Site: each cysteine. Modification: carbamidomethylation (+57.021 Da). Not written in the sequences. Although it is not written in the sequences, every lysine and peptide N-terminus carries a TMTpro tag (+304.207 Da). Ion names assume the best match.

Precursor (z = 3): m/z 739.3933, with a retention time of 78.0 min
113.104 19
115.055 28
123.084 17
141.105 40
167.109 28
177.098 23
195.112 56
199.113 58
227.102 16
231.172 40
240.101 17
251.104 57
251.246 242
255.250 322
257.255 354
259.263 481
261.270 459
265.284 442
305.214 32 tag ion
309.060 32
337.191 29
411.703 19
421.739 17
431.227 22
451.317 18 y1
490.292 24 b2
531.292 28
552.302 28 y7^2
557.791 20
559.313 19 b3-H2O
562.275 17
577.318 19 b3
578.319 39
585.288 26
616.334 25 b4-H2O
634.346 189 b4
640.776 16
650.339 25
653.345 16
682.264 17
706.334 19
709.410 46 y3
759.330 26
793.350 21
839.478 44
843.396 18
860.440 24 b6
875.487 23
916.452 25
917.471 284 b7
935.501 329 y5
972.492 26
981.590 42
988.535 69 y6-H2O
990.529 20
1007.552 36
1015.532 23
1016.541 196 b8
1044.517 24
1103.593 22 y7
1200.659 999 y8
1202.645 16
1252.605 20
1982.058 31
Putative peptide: GQSGPEGVPPAPEEEK
Confidence in the match: almost certain
Close rivals: -
Modifications: only the fixed ones
Molecular formula: C84[13C]14H156N20[15N]4O33
Explained intensity: 40%
Neutral mass: 2215.158 Da
Stretches of unproven order: G1-Q2, P5-E6, P10-A11, P12-E13

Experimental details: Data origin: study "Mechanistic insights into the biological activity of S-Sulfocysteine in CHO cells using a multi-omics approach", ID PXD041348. Biological source: Cricetulus griseus. Recorded for this sample: run type: fraction series; strain: CHO-K1 GS; material: cells; extract: tryptic peptides, high pH reversed-phase fraction; fraction: fraction 1. Proteolysis was carried out with trypsin. Spectrometer: timsTOF Pro.